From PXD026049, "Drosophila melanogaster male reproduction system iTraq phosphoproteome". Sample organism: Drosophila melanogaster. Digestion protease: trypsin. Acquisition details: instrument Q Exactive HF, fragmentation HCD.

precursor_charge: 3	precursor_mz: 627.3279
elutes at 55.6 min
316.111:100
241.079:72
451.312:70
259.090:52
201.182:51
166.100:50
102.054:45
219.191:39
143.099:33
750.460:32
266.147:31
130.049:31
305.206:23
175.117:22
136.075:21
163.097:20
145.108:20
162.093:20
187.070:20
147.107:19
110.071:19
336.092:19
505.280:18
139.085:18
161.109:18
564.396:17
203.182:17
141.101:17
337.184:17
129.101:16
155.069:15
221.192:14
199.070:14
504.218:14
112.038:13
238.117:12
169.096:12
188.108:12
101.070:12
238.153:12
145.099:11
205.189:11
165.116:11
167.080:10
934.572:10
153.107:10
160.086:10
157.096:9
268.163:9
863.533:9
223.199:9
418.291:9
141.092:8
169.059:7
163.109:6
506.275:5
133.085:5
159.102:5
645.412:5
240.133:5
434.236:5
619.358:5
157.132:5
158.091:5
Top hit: [+42.0106]-SEGVPAS[+79.9663]PVAIGEIK[+304.2054]
Est. probability: 50%
Runners-up: [+42.0106]-SEGVPAS[+79.9663]PVAIGELK[+304.2054], 50%
These differ only by I and L, which have the same mass.
Ions assigned for the first candidate: y1 = 451.312, y2 = 564.396, y4 = 750.460, y6 = 934.572, b1 = 130.049, b2 = 259.090, b3 = 316.111, b2-18 = 241.079, a1 = 102.054, internal-VPA = 268.163, internal-PAS[+79.9663] = 336.092